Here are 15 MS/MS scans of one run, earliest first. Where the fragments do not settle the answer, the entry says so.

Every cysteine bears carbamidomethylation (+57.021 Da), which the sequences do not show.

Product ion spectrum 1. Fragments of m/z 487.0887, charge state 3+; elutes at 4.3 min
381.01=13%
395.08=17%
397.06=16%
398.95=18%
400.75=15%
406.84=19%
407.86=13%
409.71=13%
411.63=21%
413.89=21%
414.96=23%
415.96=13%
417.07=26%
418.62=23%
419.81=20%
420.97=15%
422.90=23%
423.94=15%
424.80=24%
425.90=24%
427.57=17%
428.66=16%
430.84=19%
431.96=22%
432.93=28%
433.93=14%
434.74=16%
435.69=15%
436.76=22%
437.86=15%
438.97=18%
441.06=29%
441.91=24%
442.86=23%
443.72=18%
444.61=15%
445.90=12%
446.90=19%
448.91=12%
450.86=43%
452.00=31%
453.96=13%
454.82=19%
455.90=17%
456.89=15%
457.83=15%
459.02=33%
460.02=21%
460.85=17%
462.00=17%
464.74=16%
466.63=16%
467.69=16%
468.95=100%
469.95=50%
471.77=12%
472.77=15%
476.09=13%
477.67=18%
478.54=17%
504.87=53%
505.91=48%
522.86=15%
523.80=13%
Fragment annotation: nothing assigned
Possible sequences: no peptide assigned
Neutral mass: 1458.244 Da

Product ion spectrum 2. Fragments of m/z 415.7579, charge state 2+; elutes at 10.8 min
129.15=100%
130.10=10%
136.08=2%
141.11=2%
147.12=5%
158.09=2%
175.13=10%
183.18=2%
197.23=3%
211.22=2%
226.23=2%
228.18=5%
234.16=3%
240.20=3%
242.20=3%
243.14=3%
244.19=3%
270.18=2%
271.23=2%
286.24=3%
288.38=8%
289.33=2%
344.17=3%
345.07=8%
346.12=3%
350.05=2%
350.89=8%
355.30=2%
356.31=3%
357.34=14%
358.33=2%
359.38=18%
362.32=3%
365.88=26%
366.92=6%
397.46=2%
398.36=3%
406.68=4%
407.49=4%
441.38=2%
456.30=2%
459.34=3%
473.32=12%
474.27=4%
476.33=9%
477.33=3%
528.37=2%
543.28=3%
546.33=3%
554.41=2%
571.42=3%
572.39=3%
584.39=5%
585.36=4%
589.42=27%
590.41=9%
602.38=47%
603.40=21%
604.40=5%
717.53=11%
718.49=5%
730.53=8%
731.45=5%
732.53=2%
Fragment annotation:
175.13  y1
228.18  y2-H2O
242.20  b2
355.30  b3
357.34  y3-H2O
359.38  y6++
456.30  b4
459.34  y4-NH3
476.33  y4
477.33  y4 isotope
571.42  y5-H2O
589.42  y5
590.41  y5 isotope
717.53  y6
718.49  y6 isotope
Possible sequences:
  LKLTEAR	70%
  KIDVSIR	20%
More than one sequence is compatible with the scan.
Neutral mass: 829.501 Da

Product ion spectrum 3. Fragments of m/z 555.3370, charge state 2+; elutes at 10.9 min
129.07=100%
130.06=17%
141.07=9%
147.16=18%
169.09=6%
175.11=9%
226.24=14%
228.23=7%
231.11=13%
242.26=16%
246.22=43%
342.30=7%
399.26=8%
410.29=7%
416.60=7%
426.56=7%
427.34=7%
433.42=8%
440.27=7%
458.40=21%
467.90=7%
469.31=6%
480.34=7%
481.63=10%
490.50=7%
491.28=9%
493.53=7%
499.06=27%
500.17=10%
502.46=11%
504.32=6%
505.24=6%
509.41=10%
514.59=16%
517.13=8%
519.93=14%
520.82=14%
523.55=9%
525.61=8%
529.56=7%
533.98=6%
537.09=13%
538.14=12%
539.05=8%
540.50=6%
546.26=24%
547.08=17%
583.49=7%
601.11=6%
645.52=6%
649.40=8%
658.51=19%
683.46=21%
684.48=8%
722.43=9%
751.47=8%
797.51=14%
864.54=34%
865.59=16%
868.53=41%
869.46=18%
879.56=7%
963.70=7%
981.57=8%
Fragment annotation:
129.07  y1-H2O
147.16  y1
228.23  y2-H2O
242.26  b2
246.22  y2
342.30  y6++
410.29  b4-NH3
427.34  b4
440.27  y4-H2O
458.40  y4
499.06  y9++
546.26  prec-H2O++
683.46  y6
684.48  y6 isotope
797.51  y7
864.54  b8
865.59  b8 isotope
868.53  y8
869.46  y8 isotope
963.70  b9
Possible sequences:
  IKANPKPDVK	98%
PTMs: none
Explained intensity: 52%
Neutral mass: 1108.659 Da

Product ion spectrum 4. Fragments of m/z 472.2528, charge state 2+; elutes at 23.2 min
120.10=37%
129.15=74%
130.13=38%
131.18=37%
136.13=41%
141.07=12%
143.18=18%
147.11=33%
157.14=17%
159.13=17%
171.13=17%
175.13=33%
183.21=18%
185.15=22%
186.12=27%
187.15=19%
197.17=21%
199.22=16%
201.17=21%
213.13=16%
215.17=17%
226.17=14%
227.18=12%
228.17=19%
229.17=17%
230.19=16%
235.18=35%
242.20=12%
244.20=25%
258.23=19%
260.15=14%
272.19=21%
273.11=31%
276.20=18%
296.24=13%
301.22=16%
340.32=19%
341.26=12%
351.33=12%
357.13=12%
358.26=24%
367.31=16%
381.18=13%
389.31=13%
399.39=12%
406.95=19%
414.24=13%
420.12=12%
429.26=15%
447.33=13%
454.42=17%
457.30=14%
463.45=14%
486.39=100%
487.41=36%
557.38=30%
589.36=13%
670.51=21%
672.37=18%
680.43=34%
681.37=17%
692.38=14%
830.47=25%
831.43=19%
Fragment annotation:
129.15  y1-H2O
143.18  a2
147.11  y1
159.13  imm W
171.13  b2
186.12  y2-H2O
215.17  y5++
244.20  a3
272.19  b3
301.22  y3
358.26  y4
429.26  y5
463.45  prec-H2O++
486.39  y6
487.41  y6 isotope
672.37  y7
830.47  y9
Possible sequences:
  IGTWGAGPGK	99%
PTMs: none
Explained intensity: 35%
Neutral mass: 942.491 Da

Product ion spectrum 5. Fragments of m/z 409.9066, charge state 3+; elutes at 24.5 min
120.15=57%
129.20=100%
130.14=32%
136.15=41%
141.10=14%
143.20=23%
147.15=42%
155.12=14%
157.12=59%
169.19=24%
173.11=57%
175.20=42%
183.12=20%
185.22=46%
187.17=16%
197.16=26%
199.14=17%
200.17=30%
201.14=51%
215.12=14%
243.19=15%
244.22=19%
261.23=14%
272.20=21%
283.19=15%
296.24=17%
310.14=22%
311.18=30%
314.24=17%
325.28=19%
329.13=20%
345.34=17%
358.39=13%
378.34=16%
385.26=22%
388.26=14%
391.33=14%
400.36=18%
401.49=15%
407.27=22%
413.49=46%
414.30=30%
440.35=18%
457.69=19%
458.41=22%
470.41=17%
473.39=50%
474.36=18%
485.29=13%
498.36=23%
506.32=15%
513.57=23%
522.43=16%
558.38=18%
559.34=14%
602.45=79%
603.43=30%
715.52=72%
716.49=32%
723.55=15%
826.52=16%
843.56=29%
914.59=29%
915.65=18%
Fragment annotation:
157.12  a2 or y1-H2O
175.20  y1
185.22  b2
296.24  b3-H2O
314.24  b3
358.39  y6++
378.34  b7++
385.26  b4
473.39  y4
474.36  y4 isotope
522.43  y9++
602.45  y5
603.43  y5 isotope
715.52  y6
716.49  y6 isotope
826.52  y7-NH3
843.56  y7
914.59  y8
915.65  y8 isotope
Possible sequences:
  IAEAQIEGLKR	95%
PTMs: none
Explained intensity: 36%
Neutral mass: 1226.698 Da

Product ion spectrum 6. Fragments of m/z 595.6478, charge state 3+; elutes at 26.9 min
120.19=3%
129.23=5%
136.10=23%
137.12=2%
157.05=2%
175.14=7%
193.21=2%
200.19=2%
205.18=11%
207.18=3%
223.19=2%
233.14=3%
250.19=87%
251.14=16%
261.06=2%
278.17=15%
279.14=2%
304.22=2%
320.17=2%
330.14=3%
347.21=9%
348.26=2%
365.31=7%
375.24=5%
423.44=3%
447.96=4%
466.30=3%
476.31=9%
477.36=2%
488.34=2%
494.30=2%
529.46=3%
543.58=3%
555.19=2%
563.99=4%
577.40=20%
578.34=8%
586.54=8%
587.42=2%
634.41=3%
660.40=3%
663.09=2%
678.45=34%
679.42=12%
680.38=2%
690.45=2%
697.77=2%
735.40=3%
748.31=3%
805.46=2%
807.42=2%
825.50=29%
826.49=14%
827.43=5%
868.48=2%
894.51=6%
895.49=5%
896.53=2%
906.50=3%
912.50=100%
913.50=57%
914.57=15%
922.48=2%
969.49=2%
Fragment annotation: nothing assigned
Possible sequences: no confident match
Neutral mass: 1783.922 Da

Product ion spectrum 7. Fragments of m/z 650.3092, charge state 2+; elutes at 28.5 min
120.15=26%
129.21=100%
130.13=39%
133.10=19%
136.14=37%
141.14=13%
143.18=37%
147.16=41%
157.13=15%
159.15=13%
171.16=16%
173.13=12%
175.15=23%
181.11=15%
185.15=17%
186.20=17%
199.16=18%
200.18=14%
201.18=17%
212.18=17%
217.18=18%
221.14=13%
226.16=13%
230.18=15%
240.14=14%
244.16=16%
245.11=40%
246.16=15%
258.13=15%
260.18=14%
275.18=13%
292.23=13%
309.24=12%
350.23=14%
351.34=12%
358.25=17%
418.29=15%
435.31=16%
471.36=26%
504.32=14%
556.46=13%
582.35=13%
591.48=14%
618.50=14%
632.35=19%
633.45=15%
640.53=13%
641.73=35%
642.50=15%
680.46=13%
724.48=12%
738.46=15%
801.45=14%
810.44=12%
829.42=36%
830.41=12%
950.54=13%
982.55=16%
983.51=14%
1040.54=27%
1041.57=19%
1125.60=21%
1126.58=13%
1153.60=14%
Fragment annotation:
120.15  imm F
129.21  a1
136.14  imm Y
147.16  y1
260.18  y2
292.23  a2
418.29  b3-NH3
435.31  b3
471.36  y5
582.35  b4
641.73  prec-H2O++
801.45  a6
829.42  b6
830.41  b6 isotope
1040.54  b9
1041.57  b9 isotope
1125.60  y10-H2O or a10
1153.60  b10
Possible sequences:
  RYDFSCPGGLK	60%
Neutral mass: 1298.604 Da

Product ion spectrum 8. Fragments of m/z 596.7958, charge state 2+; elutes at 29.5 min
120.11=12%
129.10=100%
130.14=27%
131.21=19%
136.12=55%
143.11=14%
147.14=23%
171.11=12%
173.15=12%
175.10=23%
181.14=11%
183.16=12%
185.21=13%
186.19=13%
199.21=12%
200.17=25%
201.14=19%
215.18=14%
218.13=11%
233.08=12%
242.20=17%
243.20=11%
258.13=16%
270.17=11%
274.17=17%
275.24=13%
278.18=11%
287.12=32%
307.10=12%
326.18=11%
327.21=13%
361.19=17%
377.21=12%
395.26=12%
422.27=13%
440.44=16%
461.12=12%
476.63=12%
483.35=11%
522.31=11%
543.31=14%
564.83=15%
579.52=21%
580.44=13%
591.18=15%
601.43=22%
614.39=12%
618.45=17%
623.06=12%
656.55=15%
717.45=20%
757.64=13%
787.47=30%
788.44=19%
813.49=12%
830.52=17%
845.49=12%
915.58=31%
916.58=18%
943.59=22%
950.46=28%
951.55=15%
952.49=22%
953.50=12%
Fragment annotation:
175.10  y1
274.17  y2
278.18  b2
601.43  y5
787.47  y6
788.44  y6 isotope
915.58  y7
916.58  y7 isotope
Possible sequences:
  YNQWNNVVR	75%
Neutral mass: 1191.577 Da

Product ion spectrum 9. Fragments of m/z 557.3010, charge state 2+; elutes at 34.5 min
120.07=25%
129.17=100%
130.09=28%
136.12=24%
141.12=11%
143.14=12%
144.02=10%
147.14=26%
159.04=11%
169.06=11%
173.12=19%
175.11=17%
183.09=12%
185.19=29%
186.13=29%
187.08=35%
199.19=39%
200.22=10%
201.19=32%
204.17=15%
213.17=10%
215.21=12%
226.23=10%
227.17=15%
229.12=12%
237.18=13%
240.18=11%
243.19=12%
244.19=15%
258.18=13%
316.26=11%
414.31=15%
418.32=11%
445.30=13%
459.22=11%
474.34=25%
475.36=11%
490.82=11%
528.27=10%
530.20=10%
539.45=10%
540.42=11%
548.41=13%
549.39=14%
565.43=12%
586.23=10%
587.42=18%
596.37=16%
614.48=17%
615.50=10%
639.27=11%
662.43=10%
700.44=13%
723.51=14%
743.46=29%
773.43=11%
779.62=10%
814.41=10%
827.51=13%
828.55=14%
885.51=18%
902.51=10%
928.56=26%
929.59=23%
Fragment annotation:
120.07  imm F
129.17  y1-H2O
147.14  y1
169.06  b2-NH3
186.13  b2
187.08  y2-NH3
204.17  y2
414.31  y7++
418.32  y4
548.41  prec-H2O++
549.39  b5
565.43  y5
827.51  y7
928.56  y8
Possible sequences:
  GKTFDFTLGK	90%
PTMs: none
Explained intensity: 32%
Neutral mass: 1112.587 Da

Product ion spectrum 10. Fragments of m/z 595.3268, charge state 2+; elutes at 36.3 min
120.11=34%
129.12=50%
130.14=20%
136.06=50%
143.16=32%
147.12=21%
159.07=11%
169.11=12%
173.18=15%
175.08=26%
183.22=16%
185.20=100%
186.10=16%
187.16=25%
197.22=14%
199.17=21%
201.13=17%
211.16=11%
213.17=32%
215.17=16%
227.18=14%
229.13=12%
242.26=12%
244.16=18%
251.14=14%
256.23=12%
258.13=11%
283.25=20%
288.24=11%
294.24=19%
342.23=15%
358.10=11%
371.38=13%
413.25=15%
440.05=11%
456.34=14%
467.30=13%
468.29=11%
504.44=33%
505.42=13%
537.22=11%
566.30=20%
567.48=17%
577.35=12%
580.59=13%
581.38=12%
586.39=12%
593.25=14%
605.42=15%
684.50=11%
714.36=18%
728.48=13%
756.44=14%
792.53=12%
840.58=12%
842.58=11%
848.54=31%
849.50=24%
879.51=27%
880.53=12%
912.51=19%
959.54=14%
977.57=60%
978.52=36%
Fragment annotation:
120.11  imm F
129.12  y1-H2O
147.12  y1
185.20  a2
213.17  b2
294.24  y2
342.23  b3
371.38  a4
456.34  b5
504.44  y4
505.42  y4 isotope
586.39  prec-H2O++
605.42  y5
848.54  y8
959.54  y9-H2O
977.57  y9
978.52  y9 isotope
Possible sequences:
  VIEGGETPIFK	95%
PTMs: none
Explained intensity: 40%
Neutral mass: 1188.639 Da

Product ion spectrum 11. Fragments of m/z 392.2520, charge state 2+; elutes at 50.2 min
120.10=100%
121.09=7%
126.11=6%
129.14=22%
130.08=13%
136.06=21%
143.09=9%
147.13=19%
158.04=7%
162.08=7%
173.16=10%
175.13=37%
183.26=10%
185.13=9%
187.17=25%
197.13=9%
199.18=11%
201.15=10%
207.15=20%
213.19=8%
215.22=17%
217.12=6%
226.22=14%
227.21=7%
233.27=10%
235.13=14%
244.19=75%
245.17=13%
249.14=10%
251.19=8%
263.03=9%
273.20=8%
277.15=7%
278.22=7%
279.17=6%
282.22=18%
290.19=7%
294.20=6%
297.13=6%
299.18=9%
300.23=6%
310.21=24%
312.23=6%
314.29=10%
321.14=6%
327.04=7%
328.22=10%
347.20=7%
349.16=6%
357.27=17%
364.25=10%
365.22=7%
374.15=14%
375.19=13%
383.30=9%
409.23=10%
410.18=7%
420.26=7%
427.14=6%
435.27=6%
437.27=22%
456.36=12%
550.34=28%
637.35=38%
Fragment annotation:
129.14  y1-H2O
147.13  y1
187.17  a2
197.13  b2-H2O
215.22  b2
226.22  y2-H2O
244.19  y2
310.21  b3-H2O
328.22  b3
357.27  y3
383.30  prec-H2O++
409.23  b4-H2O
427.14  b4
456.36  y4
637.35  b6
Possible sequences:
  (ac)-ATLVIPK	80%
  (ac)-ATLVLPK	5%
Leucine and isoleucine cannot be told apart here.
Neutral mass: 782.489 Da

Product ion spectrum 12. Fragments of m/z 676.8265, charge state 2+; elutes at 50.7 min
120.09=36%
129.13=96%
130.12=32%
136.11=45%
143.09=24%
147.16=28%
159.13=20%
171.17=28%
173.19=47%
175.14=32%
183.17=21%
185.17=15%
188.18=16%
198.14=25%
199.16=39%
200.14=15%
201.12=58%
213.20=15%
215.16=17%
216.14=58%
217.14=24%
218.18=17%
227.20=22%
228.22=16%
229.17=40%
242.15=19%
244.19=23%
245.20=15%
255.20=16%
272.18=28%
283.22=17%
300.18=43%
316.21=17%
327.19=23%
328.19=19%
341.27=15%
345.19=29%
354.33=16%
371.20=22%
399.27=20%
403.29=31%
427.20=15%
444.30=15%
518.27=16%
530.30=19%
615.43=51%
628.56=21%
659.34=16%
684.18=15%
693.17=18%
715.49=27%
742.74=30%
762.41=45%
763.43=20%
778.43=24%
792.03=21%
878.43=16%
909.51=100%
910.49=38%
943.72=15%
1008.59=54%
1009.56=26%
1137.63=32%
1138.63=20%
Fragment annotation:
120.09  imm F
175.14  y1
188.18  a2
198.14  b2-H2O
199.16  b2-NH3
216.14  b2
327.19  b3-H2O
345.19  b3
403.29  y3
427.20  b4-NH3
444.30  b4
518.27  y4
615.43  y5
762.41  y6
763.43  y6 isotope
909.51  y7
910.49  y7 isotope
1008.59  y8
1009.56  y8 isotope
1137.63  y9
1138.63  y9 isotope
Possible sequences:
  NTEVFFPDVER	99%
PTMs: none
Explained intensity: 40%
Neutral mass: 1351.638 Da

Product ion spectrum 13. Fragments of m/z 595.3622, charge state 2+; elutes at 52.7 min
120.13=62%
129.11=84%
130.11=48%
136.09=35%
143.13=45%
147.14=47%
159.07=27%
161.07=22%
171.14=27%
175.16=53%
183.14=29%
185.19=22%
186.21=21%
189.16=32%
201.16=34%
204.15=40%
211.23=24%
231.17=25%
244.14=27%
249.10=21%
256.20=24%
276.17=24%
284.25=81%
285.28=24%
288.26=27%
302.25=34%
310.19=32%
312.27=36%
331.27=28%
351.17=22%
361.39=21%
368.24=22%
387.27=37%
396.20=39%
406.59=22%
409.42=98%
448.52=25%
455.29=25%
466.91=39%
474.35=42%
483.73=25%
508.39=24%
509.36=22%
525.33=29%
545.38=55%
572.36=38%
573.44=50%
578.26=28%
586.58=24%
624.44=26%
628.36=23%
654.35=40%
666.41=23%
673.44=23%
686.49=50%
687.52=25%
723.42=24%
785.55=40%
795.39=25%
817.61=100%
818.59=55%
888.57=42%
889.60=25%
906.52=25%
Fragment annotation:
129.11  y1-H2O
136.09  imm Y
147.14  y1
161.07  a2
171.14  b2-H2O
189.16  b2
284.25  b3-H2O
302.25  b3
409.42  y3 or y7++
508.39  y4
586.58  prec-H2O++
817.61  y7
818.59  y7 isotope
888.57  y8
889.60  y8 isotope
Possible sequences:
  TSLAPLVVYVK	90%
PTMs: none
Explained intensity: 32%
Neutral mass: 1188.710 Da

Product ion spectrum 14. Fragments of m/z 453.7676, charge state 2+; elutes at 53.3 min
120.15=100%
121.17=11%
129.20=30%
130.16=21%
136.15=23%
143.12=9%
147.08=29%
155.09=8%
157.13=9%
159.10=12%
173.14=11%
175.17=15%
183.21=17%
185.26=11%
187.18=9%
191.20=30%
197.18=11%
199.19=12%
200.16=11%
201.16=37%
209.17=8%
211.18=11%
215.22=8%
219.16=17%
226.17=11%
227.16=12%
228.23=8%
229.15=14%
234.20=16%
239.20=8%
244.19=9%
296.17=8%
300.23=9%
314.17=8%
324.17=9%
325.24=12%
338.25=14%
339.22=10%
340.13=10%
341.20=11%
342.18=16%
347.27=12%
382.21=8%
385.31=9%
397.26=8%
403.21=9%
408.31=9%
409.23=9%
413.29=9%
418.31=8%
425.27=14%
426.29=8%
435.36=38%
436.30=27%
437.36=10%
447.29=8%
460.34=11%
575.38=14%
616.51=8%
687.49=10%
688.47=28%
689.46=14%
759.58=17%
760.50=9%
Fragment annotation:
129.20  y1-H2O
147.08  y1
191.20  a2
201.16  b2-H2O
219.16  b2
234.20  y2
314.17  b3-H2O
347.27  y3
447.29  b4
460.34  y4
575.38  y5
688.47  y6
689.46  y6 isotope
759.58  y7
Possible sequences:
  FAIDLLSK	98%
PTMs: none
Explained intensity: 29%
Neutral mass: 905.521 Da

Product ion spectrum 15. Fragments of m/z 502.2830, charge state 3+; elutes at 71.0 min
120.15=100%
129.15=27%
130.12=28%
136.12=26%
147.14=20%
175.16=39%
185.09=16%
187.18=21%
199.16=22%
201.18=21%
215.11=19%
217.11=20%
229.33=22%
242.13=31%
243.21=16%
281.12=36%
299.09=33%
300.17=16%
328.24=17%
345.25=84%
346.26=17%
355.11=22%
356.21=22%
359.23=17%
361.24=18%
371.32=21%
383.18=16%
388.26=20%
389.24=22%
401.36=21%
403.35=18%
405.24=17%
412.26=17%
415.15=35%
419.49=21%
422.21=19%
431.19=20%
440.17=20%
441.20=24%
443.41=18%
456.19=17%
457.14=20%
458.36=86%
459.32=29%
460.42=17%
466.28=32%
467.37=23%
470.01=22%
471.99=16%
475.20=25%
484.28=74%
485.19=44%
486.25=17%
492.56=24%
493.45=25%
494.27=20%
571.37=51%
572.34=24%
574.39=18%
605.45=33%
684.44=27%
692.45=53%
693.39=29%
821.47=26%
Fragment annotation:
120.15  imm F
175.16  y1
328.24  y3-NH3
345.25  y3
441.20  b4-NH3
458.36  y4
459.32  y4 isotope
571.37  b5
572.34  b5 isotope
605.45  y5
684.44  b6
692.45  y6
693.39  y6 isotope
821.47  y7
Possible sequences:
  KVDDLLESFLGIR	95%
PTMs: none
Explained intensity: 35%
Neutral mass: 1503.827 Da

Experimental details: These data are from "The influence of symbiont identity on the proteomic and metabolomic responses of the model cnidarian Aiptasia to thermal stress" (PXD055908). Species sampled: Exaiptasia diaphana. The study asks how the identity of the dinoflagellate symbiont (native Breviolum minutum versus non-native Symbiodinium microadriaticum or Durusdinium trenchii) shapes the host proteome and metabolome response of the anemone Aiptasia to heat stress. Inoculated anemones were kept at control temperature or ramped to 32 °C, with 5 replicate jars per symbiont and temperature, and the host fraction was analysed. Sample details: material: host tissue fraction (symbionts removed). The proteins underwent trypsin digestion. Fragmentation was carried out by HCD, with Orbitrap Fusion Lumos as the instrument. Fragment masses are of low resolution, good to about 0.5 m/z.